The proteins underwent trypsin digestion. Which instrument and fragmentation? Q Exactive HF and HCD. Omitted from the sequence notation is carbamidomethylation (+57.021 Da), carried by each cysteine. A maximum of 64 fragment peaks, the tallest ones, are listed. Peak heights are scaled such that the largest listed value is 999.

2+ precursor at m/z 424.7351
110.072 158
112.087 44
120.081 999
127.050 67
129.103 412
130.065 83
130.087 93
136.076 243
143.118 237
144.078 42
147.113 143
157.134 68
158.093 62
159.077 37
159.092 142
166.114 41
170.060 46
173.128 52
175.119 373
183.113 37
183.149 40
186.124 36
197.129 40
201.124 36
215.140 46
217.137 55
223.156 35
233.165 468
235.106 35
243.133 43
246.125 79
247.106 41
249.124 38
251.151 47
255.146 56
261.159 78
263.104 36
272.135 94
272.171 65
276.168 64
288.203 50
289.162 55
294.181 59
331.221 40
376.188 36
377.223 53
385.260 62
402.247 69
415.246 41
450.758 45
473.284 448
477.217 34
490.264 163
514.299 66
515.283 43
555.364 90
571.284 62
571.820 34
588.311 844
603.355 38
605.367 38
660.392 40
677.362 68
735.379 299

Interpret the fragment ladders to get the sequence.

A precursor at m/z 424.7351 with charge 2+ means a neutral mass of 847.456 Da.

We read the y series from the C-terminus, starting from water plus a proton (19.018):
y1 175.119: +156.101 = R
y2 289.162: +114.043 = N
y3 402.247: +113.085 = L/I
y4 473.284: +71.037 = A
y5 588.311: +115.027 = D
y6 735.379: +147.068 = F
From the last y ion to the whole peptide (MH+): 113.08 = L/I

Reading the b ions from the N-terminus, with a proton (1.007) as the start:
b2 261.159: +260.152 = maybe F + L/I; order not shown
b3 376.188: +115.029 = D

The sequence assigned to this spectrum is LFDAINR, and its computed mass is 847.455 Da. The masses do not tell L from I, so that choice is not read from the ladders.

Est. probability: 0.99
Ion assignments: 112.087 [immonium R-NH3]; 120.081 [immonium F]; 158.093 [y1-NH3]; 175.119 [y1]; 233.165 [a2]; 235.106 [int. FD-CO]; 261.159 [b2]; 263.104 [int. FD]; 272.135 [y2-NH3]; 289.162 [y2]; 376.188 [b3]; 402.247 [y3]; 473.284 [y4]; 571.284 [y5-NH3]; 588.311 [y5]; 735.379 [y6]